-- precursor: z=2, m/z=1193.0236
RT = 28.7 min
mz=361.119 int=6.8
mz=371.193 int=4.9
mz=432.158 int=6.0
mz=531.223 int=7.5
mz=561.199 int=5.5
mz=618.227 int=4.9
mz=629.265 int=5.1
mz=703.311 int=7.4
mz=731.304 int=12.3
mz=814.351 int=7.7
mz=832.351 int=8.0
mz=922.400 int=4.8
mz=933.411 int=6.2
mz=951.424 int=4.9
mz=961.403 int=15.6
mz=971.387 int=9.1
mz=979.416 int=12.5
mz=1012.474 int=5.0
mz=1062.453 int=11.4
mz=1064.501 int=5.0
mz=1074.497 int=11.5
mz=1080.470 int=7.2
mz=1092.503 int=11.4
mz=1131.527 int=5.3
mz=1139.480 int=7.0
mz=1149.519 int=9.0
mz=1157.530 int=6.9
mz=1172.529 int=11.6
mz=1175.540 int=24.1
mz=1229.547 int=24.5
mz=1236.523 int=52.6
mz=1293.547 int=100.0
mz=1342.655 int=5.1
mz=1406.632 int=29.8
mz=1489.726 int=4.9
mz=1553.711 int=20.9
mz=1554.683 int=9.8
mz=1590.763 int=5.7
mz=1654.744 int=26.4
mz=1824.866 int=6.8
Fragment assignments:
- 1293.547: y13
- 1236.523: y12
- 1406.632: y14
- 1654.744: y16
- 1229.547: y13-CH4SO
- 1553.711: y15
- 961.403: b9-H2O
- 979.416: b9
- 731.304: b7
- 1172.529: y12-CH4SO
- 1074.497: b10-H2O
- 1092.503: b10
- 971.387: y9
- 1149.519: b11
- 832.351: b8
- 814.351: b8-H2O
- 703.311: a7
- 1139.480: y11
- 1824.866: y18
- 361.119: b3
- 432.158: b4
- 561.199: b5
- 1131.527: b11-H2O
- 618.227: b6
- 371.193: int(AEGL)
- 951.424: a9
ID: AC[Carbamidomethyl]EAEGLTFIGPPASAM[Oxidation]DSMGEK
Probability: 60%
Runners-up: AC[Carbamidomethyl]EAEGLTFIGPPASAMDSM[Oxidation]GEK, probability 35%
Same sequence; the site is what is uncertain.
Species: Myxococcus xanthus | Neutral mass: 2384.033 Da

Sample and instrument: Organism: Myxococcus xanthus DK 1622. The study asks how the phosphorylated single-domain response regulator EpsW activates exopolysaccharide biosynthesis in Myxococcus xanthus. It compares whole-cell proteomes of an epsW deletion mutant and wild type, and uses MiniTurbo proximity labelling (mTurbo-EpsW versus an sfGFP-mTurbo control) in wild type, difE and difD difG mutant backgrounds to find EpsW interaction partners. Protease used: trypsin. Mass spectrometer Orbitrap Exploris 480, fragmentation HCD.